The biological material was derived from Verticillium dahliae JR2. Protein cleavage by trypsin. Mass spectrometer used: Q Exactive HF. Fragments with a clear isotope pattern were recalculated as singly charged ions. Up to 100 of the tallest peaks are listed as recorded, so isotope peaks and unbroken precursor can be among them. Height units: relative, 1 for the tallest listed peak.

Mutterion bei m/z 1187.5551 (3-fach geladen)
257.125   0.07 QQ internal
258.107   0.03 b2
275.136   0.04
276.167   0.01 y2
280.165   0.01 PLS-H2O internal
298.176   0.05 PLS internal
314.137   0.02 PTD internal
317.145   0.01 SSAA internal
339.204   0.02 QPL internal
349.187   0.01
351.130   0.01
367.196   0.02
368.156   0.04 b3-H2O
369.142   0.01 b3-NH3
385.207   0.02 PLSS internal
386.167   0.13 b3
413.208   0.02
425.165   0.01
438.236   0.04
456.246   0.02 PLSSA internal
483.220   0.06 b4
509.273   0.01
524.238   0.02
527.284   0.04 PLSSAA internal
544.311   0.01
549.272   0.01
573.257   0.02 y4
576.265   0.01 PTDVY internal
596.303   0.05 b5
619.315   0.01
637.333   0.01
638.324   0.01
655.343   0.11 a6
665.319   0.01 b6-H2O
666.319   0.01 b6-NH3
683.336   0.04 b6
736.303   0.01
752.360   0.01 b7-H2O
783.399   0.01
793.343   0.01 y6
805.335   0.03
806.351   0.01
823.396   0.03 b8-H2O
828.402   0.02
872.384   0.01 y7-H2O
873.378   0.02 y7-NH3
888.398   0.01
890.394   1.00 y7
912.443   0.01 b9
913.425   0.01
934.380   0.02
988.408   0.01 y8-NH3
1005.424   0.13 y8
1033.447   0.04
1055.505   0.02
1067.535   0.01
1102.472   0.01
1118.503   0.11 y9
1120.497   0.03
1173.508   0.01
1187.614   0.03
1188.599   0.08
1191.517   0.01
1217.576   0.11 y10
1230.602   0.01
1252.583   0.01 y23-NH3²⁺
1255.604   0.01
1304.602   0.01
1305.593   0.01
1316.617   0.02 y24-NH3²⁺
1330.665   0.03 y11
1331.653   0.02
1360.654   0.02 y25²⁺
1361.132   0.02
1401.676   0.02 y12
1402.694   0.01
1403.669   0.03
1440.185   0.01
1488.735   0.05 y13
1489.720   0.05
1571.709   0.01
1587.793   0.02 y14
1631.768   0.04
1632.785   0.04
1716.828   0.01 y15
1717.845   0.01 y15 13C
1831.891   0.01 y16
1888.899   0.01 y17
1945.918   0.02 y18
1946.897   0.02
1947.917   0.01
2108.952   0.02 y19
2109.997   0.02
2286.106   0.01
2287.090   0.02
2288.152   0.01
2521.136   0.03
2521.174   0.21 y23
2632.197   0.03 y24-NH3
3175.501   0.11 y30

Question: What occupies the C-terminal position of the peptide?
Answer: Residue: arginine (R).

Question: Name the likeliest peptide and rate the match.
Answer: (ac)-SQQPLSSAAQPTDVYGGDEVSALVLDPGYC(cam)HTR
Posterior probability: 99%
Close rivals: none close

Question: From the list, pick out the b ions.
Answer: b2, b3, b4, b5, b6 and b9.

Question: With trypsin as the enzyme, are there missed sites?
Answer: No.